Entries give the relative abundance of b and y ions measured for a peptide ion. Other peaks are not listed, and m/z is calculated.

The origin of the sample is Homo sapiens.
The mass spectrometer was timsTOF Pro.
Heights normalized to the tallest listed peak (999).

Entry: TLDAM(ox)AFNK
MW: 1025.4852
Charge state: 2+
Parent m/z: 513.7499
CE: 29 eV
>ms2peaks
330.17 (386) = b_3
408.22 (846) = y_3
479.26 (460) = y_4
626.30 (252) = y_5
697.33 (564) = y_6
766.34 (732) = b_7
812.36 (999) = y_7
925.44 (400) = y_8

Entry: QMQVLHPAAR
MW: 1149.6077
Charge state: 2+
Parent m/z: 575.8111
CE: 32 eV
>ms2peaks
260.11 (102) = b_2
317.19 (93) = y_3
388.16 (255) = b_3
414.25 (999) = y_4
487.23 (188) = b_4
551.30 (479) = y_5
600.32 (70) = b_5
664.39 (598) = y_6
737.38 (57) = b_6
763.46 (695) = y_7
891.52 (493) = y_8
905.47 (91) = b_8
976.50 (62) = b_9
1022.56 (96) = y_9

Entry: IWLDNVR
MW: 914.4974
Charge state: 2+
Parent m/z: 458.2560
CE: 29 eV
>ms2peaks
300.17 (239) = b_2
388.23 (293) = y_3
503.26 (345) = y_4
616.34 (999) = y_5
802.42 (422) = y_6

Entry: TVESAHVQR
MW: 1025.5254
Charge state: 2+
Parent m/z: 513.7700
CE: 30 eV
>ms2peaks
303.18 (657) = y_2
402.25 (999) = y_3
539.30 (902) = y_4
610.34 (648) = y_5
697.37 (815) = y_6
826.42 (614) = y_7
925.48 (587) = y_8

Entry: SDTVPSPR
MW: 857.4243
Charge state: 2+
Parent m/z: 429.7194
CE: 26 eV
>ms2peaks
272.17 (228) = y_2
359.20 (218) = y_3
456.26 (644) = y_4
555.32 (542) = y_5
656.37 (999) = y_6
771.40 (298) = y_7

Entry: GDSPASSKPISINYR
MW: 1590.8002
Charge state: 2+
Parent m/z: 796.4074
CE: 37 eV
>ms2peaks
260.09 (256) = b_3
357.14 (200) = b_4
428.18 (451) = b_5
452.23 (135) = y_3
515.21 (258) = b_6
565.31 (189) = y_4
602.24 (166) = b_7
652.34 (182) = y_5
730.34 (272) = b_8
765.43 (162) = y_6
827.39 (123) = b_9
862.48 (999) = y_7
940.47 (119) = b_10
990.57 (317) = y_8
1077.61 (276) = y_9
1140.59 (162) = b_12
1164.64 (139) = y_10
1235.67 (20) = y_11
1254.63 (119) = b_13
1332.73 (240) = y_12

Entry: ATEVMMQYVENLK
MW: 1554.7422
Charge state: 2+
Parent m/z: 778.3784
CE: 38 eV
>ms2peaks
302.13 (554) = b_3
401.20 (999) = b_4
503.28 (450) = y_4
532.24 (341) = b_5
602.35 (404) = y_5
765.41 (306) = y_6
893.47 (219) = y_7
954.41 (381) = b_8
1024.51 (427) = y_8
1155.55 (456) = y_9
1254.62 (289) = y_10

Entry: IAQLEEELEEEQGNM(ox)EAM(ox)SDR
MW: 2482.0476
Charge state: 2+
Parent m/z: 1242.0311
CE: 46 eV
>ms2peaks
377.18 (999) = y_3
524.21 (297) = y_4
555.31 (632) = b_5
595.25 (671) = y_5
724.29 (445) = y_6
813.40 (523) = b_7
985.37 (648) = y_8
1042.39 (609) = y_9
1055.53 (983) = b_9
1313.61 (507) = b_11

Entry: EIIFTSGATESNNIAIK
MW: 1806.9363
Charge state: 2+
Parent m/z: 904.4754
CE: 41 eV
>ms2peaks
356.22 (623) = b_3
604.33 (574) = b_5
759.44 (613) = y_7
819.42 (485) = b_8
888.48 (752) = y_8
989.53 (415) = y_9
1049.52 (722) = b_10
1060.56 (910) = y_10
1117.58 (801) = y_11
1204.62 (633) = y_12
1305.66 (386) = y_13
1452.73 (999) = y_14
1565.82 (514) = y_15

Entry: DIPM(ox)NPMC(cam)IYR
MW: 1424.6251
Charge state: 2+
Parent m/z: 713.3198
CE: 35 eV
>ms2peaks
326.17 (917) = b_3
611.30 (577) = y_4
742.34 (783) = y_5
839.39 (999) = y_6
953.43 (814) = y_7
1100.47 (639) = y_8
1197.52 (876) = y_9

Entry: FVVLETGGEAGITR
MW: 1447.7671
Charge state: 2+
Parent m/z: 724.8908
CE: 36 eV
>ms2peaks
247.14 (552) = b_2
276.17 (240) = y_2
346.21 (257) = b_3
446.27 (291) = y_4
517.31 (220) = y_5
588.34 (288) = b_5
646.35 (295) = y_6
689.39 (176) = b_6
703.37 (240) = y_7
746.41 (359) = b_7
760.39 (183) = y_8
861.44 (999) = y_9
932.47 (152) = b_9
990.49 (680) = y_10
1060.53 (274) = b_11
1103.57 (78) = y_11
1202.64 (34) = y_12

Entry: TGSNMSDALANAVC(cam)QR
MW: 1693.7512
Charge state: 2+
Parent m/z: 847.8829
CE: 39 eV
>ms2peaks
360.15 (428) = b_4
463.21 (571) = y_3
562.28 (625) = y_4
633.31 (503) = y_5
693.25 (503) = b_7
747.36 (455) = y_6
764.29 (999) = b_8
818.39 (632) = y_7
877.37 (279) = b_9
948.41 (299) = b_10
1002.51 (523) = y_9
1117.54 (347) = y_10
1204.57 (347) = y_11
1232.56 (408) = b_13

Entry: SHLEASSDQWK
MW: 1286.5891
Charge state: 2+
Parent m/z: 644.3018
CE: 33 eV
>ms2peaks
338.18 (417) = b_3
467.22 (179) = b_4
538.26 (560) = b_5
576.28 (287) = y_4
625.29 (269) = b_6
663.31 (999) = y_5
750.34 (336) = y_6
821.38 (220) = y_7
827.35 (179) = b_8
950.42 (327) = y_8
955.41 (350) = b_9
1063.51 (224) = y_9
1141.49 (318) = b_10